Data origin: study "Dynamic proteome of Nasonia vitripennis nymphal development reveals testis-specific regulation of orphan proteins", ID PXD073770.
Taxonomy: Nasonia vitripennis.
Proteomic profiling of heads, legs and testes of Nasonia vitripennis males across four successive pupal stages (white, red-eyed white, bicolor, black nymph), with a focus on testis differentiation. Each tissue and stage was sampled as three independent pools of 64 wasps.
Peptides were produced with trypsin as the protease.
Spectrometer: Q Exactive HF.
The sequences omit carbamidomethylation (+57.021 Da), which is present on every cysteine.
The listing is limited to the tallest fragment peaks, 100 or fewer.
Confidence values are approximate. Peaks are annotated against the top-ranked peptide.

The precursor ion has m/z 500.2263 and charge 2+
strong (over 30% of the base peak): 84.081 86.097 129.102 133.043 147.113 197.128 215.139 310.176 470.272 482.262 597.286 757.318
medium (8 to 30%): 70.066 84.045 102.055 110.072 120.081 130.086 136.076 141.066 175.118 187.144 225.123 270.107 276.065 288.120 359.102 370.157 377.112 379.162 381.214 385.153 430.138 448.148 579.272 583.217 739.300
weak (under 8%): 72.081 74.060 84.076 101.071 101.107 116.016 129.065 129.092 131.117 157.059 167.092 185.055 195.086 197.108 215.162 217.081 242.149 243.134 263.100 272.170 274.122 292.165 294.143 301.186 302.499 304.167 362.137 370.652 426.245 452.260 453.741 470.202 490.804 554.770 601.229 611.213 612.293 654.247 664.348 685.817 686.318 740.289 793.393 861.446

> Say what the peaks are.
147.113 (y1+); 310.176 (y2+); 381.214 (y3+); 482.262 (y4+); 597.286 (y5+); 757.318 (y6+); 379.162 (y6++); 243.134 (b2+); 129.102 (y1-H2O+); 130.086 (y1-NH3+); 292.165 (y2-H2O+); 579.272 (y5-H2O+); 739.300 (y6-H2O+); 740.289 (y6-NH3+); 370.157 (y6-H2O++); 370.652 (y6-NH3++); 225.123 (b2-H2O+); 385.153 (b3-H2O+); 601.229 (b5-H2O+); 102.055 (a1+); 215.139 (a2+); 217.081 (DT internal); 270.107 (DTA-H2O internal); 274.122 (LC internal); 276.065 (CD internal); 288.120 (DTA internal); 359.102 (CDT-H2O internal); 377.112 (CDT internal); 448.148 (CDTA internal); 74.060 (Imm-T); 84.045 (Imm-E-H2O); 84.081 (Imm-K-NH3); 86.097 (Imm-L/I); 101.107 (Imm-K); 133.043 (Imm-C(cam)); 136.076 (Imm-Y)

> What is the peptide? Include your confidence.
{"ELCDTAYK": "high"}